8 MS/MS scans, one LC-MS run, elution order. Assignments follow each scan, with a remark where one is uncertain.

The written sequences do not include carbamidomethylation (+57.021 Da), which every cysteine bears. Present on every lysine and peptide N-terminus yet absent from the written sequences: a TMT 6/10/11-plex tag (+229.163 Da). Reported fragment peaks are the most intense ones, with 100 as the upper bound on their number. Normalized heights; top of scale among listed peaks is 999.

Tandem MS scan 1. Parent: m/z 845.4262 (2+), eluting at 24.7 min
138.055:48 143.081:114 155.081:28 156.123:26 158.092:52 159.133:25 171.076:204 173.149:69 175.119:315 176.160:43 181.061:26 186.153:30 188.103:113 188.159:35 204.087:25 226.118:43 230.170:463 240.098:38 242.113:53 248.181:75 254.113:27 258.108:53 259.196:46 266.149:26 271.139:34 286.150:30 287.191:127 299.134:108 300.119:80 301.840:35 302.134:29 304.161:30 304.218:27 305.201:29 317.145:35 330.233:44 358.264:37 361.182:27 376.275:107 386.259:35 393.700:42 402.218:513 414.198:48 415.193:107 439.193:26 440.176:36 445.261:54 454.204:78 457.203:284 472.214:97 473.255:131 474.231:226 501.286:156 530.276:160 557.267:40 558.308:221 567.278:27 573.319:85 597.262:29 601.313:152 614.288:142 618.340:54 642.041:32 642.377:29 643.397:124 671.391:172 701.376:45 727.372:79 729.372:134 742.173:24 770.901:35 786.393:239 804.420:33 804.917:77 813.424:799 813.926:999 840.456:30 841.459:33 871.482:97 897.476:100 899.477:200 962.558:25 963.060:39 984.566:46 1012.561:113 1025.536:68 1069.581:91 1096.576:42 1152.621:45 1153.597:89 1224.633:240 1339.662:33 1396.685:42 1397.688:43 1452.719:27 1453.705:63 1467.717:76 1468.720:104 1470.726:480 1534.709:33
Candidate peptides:
1. GDAGAQGLIGM(+15.99)P(+15.99)GER, probability 0.90
Peak assignments: {"y1-NH3": 158.092, "y1": 175.119, "tag ion": 230.170, "a1": 259.196, "y2-H2O": 286.150, "b1": 287.191, "internal P(+15.99)GE": 300.119, "y2": 304.161, "y3": 361.182, "b2": 402.218, "a3": 445.261, "y4-NH3": 457.203, "b3": 473.255, "y4": 474.231, "b4": 530.276, "y5-CH4SO": 557.267, "a5": 573.319, "b5": 601.313, "y6-CH4SO": 614.288, "a6": 701.376, "y7-CH4SO": 727.372, "b6": 729.372, "b7": 786.393, "parent-CH4SO 2+": 813.424, "parent-CH4SO 2+ iso1": 813.926, "y8-CH4SO": 840.456, "a8": 871.482, "y9-CH4SO": 897.476, "b8": 899.477, "a9": 984.566, "b9": 1012.561, "y10-CH4SO": 1025.536, "b10": 1069.581, "y11-CH4SO": 1096.576, "b11-CH4SO": 1152.621, "y12-CH4SO": 1153.597, "y13-CH4SO": 1224.633, "y14-CH4SO": 1339.662}

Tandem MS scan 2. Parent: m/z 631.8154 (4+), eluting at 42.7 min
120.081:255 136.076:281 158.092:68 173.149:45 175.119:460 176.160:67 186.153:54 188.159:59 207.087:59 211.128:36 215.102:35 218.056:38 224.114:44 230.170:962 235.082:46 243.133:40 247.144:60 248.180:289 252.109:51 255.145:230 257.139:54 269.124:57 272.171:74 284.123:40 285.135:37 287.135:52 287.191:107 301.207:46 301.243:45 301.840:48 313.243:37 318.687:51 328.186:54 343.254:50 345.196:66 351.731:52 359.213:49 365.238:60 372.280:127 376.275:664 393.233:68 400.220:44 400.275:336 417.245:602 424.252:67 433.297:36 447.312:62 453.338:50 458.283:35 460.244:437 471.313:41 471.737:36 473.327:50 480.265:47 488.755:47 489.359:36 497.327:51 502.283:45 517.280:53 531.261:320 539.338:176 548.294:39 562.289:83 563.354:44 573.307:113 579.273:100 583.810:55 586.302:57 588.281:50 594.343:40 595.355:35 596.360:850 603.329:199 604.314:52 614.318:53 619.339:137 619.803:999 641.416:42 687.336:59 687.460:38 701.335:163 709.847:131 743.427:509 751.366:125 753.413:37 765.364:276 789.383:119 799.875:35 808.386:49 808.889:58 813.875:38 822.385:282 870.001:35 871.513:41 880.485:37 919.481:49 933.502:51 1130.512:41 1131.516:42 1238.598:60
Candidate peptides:
1. YSRPADGFDYQNHFGYK as its M+1 isotope, probability 0.98
Peak assignments: {"Imm-F": 120.081, "Imm-Y": 136.076, "internal NH-CO": 224.114, "tag ion": 230.170, "internal NH": 252.109, "internal HF-CO": 257.139, "internal PAD": 284.123, "internal HF": 285.135, "b3 2+": 318.687, "a1": 365.238, "y1": 376.275, "b1": 393.233, "b6 2+": 460.244, "b2": 480.265, "b7 2+": 488.755, "y2": 539.338, "b8 2+": 562.289, "y3": 596.360, "b3-NH3": 619.339, "b9 2+": 619.803, "b10 2+": 701.335, "y4": 743.427, "b11 2+": 765.364, "b12-NH3 2+": 813.875, "b12 2+": 822.385, "y5": 880.485, "b6": 919.481, "b9": 1238.598}

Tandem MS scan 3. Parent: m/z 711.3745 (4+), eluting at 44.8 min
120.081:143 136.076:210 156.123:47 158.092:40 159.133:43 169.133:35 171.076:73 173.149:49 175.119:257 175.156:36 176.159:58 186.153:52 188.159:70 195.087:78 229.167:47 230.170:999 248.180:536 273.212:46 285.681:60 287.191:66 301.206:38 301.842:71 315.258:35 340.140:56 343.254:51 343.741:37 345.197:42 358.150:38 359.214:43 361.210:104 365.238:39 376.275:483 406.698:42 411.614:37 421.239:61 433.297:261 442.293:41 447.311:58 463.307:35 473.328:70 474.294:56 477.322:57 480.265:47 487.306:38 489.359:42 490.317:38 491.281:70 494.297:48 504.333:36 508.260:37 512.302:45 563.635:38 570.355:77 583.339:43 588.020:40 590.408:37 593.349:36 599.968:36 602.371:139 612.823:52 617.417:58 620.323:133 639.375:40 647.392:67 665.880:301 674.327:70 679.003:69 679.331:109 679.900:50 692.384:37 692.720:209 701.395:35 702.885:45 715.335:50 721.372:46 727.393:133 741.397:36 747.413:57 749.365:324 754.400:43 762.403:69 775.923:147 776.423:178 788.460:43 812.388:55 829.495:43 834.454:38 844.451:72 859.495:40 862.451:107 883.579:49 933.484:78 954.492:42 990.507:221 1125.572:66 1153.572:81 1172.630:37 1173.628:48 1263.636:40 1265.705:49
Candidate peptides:
1. GGFEEIAGYHGYPNKCPEK as its M+2 isotope, probability 0.99
Peak assignments: {"Imm-F": 120.081, "Imm-Y": 136.076, "tag ion": 230.170, "b1": 287.191, "internal GYH": 358.150, "y1": 376.275, "y2-H2O": 487.306, "b3": 491.281, "y3": 602.371, "b4": 620.323, "y7 2+": 665.880, "b11 2+": 674.327, "a5": 721.372, "y8 2+": 747.413, "b5": 749.365, "y4": 762.403, "y9 2+": 775.923, "y9 2+ iso1": 776.423, "a6": 834.454, "y10 2+": 844.451, "b6": 862.451, "b7": 933.484, "y12 2+": 954.492, "b8": 990.507, "a9": 1125.572, "b9": 1153.572}

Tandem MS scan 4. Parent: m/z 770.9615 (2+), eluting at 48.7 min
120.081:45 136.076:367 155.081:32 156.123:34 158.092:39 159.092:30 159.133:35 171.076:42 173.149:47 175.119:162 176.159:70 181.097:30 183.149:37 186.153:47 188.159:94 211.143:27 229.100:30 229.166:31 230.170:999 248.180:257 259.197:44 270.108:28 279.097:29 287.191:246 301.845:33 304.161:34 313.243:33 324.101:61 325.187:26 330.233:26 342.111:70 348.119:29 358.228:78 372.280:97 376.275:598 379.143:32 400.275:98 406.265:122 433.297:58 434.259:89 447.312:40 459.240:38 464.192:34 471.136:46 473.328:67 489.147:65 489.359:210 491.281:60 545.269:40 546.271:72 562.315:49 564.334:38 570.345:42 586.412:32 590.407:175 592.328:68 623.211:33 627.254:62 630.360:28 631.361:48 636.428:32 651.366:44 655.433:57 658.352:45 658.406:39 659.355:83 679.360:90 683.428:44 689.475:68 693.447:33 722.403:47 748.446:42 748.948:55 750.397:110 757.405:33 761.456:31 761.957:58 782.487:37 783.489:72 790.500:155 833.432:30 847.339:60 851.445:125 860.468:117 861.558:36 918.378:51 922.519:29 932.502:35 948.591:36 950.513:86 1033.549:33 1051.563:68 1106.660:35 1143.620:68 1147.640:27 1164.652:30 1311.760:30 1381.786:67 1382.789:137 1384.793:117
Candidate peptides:
1. GFGTSATVTLK as its M+1 isotope, probability 0.99
Peak assignments: {"Imm-F": 120.081, "tag ion": 230.170, "a1": 259.197, "b1": 287.191, "y1": 376.275, "a2": 406.265, "b2": 434.259, "y2": 489.359, "b3": 491.281, "a4": 564.334, "y3": 590.407, "b4": 592.328, "a5": 651.366, "b5": 679.360, "y4": 689.475, "a6": 722.403, "b6": 750.397, "parent-H2O 2+": 761.456, "parent-H2O 2+ iso1": 761.957, "b7-H2O": 833.432, "b7": 851.445, "y6": 861.558, "a8": 922.519, "b8-H2O": 932.502, "y7": 948.591, "b8": 950.513, "b9-H2O": 1033.549, "b9": 1051.563, "y9": 1106.660, "b10": 1164.652}

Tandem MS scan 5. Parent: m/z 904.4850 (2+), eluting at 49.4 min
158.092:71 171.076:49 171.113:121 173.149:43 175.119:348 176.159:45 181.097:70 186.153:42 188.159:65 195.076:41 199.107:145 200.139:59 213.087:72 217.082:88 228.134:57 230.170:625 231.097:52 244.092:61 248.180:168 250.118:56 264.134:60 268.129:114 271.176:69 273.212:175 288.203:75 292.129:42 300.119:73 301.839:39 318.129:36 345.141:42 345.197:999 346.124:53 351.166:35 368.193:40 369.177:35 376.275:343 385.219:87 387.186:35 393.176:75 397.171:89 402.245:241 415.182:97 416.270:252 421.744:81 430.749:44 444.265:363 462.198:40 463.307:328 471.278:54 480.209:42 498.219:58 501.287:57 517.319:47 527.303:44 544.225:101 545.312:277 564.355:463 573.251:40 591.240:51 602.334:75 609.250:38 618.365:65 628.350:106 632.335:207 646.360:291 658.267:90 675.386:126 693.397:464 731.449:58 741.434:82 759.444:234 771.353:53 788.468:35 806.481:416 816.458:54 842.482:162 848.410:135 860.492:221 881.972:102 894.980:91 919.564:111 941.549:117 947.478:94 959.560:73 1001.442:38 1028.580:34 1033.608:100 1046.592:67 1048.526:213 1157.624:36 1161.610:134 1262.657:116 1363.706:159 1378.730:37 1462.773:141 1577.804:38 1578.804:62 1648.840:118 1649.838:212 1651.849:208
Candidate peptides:
1. DVTTLTVSETENLR as its M+1 isotope, probability 0.99
Peak assignments: {"y1-NH3": 158.092, "y1": 175.119, "internal NL-CO": 200.139, "internal ET-H2O": 213.087, "internal SE": 217.082, "internal NL": 228.134, "tag ion": 230.170, "internal ET": 231.097, "internal EN": 244.092, "y2-NH3": 271.176, "y2": 288.203, "internal SET-H2O": 300.119, "internal SET": 318.129, "internal TEN": 345.141, "b1": 345.197, "y3-NH3": 385.219, "y3": 402.245, "a2": 416.270, "b2": 444.265, "a3": 517.319, "b3-H2O": 527.303, "b3": 545.312, "a4": 618.365, "b4-H2O": 628.350, "y5": 632.335, "b4": 646.360, "a5": 731.449, "b5-H2O": 741.434, "b5": 759.444, "b6-H2O": 842.482, "y7": 848.410, "b6": 860.492, "parent-H2O 2+": 894.980, "b7-H2O": 941.549, "y8": 947.478, "b7": 959.560, "b8-H2O": 1028.580, "b8": 1046.592, "y9": 1048.526, "b9-H2O": 1157.624, "y10": 1161.610, "y11": 1262.657, "y12": 1363.706, "y13": 1462.773}

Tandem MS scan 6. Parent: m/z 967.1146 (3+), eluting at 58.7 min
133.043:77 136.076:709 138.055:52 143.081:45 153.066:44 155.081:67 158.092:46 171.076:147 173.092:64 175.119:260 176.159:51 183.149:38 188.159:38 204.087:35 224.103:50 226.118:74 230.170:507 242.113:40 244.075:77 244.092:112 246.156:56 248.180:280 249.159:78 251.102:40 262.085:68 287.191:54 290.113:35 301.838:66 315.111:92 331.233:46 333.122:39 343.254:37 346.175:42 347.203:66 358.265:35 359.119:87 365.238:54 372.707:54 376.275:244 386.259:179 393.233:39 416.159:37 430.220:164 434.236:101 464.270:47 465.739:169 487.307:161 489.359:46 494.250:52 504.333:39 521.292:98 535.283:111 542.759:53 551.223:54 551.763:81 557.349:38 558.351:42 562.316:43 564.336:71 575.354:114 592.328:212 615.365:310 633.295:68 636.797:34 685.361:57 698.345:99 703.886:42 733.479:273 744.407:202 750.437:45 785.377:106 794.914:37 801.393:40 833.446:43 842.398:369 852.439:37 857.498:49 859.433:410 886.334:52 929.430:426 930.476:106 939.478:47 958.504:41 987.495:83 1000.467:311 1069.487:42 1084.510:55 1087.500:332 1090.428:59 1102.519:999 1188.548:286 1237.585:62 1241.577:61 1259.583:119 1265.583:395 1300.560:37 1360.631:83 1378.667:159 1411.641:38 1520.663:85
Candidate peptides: unassigned

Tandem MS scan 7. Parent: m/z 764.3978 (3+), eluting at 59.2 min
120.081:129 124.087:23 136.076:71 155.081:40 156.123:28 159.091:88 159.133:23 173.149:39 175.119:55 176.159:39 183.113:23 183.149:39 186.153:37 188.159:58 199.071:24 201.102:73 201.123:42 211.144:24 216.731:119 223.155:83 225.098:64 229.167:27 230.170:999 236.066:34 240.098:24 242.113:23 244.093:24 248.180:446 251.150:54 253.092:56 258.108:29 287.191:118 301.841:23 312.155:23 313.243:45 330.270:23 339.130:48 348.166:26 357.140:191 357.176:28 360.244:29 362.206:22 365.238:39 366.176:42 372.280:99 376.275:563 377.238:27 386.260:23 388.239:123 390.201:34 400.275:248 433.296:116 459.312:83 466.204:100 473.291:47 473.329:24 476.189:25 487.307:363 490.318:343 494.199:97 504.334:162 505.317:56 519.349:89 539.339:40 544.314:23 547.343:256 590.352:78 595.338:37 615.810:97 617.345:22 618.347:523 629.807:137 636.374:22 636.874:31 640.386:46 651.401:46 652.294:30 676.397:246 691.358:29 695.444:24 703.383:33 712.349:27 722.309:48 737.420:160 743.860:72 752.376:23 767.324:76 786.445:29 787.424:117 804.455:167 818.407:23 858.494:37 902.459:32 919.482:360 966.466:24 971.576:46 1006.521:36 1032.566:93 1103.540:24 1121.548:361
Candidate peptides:
1. GTVMFPGSDHIDQWNK as its M+1 isotope, probability 0.99
Peak assignments: {"Imm-F": 120.081, "internal PG": 155.081, "Imm-W": 159.091, "internal TV-H2O": 183.113, "internal TV": 201.123, "internal HI-CO": 223.155, "internal DH-CO": 225.098, "tag ion": 230.170, "internal PGS": 242.113, "internal DQ": 244.093, "internal HI": 251.150, "internal DH": 253.092, "b1": 287.191, "internal PGSD": 357.140, "internal IDQ": 357.176, "a2": 360.244, "internal DHI": 366.176, "y1": 376.275, "b2": 388.239, "a3": 459.312, "y2-NH3": 473.291, "b3": 487.307, "y2": 490.318, "internal PGSDH": 494.199, "a4": 590.352, "b4": 618.347, "b10 2+": 629.807, "y3": 676.397, "b12 2+": 743.860, "y4-H2O": 786.445, "y4-NH3": 787.424, "y4": 804.455, "y5-NH3": 902.459, "b7": 919.482, "b8": 1006.521, "y6": 1032.566, "b9-H2O": 1103.540, "b9": 1121.548}

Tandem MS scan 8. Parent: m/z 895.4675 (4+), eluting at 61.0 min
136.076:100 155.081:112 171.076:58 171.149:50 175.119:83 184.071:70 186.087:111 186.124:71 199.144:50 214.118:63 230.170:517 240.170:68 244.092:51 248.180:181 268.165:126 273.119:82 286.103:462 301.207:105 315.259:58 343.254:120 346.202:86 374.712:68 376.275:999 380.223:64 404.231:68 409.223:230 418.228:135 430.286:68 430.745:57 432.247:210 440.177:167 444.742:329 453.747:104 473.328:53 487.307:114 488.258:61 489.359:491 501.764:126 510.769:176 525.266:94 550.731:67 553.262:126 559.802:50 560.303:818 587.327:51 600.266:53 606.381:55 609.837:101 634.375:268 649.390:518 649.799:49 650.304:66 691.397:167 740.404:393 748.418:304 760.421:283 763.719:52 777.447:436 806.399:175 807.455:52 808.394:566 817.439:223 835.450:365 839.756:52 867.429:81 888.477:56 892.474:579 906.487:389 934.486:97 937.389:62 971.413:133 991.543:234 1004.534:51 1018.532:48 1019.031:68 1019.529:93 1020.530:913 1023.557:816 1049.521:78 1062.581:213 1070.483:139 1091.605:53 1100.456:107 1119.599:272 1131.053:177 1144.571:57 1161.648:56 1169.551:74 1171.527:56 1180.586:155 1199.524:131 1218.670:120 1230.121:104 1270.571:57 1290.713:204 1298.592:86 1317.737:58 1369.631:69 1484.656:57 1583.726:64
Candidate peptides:
1. LSGFGGSANVVVYACRPAHDEVAVDQCIK as its M+1 isotope, probability 0.99
Peak assignments: {"Imm-Y": 136.076, "internal VV-CO": 171.149, "internal AN": 186.087, "internal NV-CO": 186.124, "internal VV": 199.144, "internal NV": 214.118, "tag ion": 230.170, "internal DQ": 244.092, "internal SAN": 273.119, "a1": 315.259, "b1": 343.254, "y1": 376.275, "b2": 430.286, "b3": 487.307, "y2": 489.359, "a4": 606.381, "b4": 634.375, "y3": 649.390, "b5": 691.397, "b6": 748.418, "y4-NH3": 760.421, "y4": 777.447, "b21 3+": 806.399, "a7": 807.455, "b7-H2O": 817.439, "b7": 835.450, "b8-H2O": 888.477, "y5": 892.474, "b8": 906.487, "b16 2+": 934.486, "y6": 991.543, "b18 2+": 1018.532, "b18 2+ iso1": 1019.031, "b18 2+ iso2": 1019.529, "b9": 1020.530, "y16 2+": 1049.521, "y7": 1062.581, "a10": 1091.605, "b10": 1119.599, "y17 2+": 1131.053, "b20 2+": 1144.571, "y8": 1161.648, "y18 2+": 1180.586, "b11": 1218.670, "y19 2+": 1230.121, "b12": 1317.737}

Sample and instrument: Sampled organism(s): Haliotis discus hannai. Sample conditions: run type: fraction series; material: cerebral ganglion; time of day: 00:00 (group D) and 12:00 (group L) mixed in TMT set. Proteolysis: trypsin. Fragmentation by HCD; spectra measured on LTQ FT.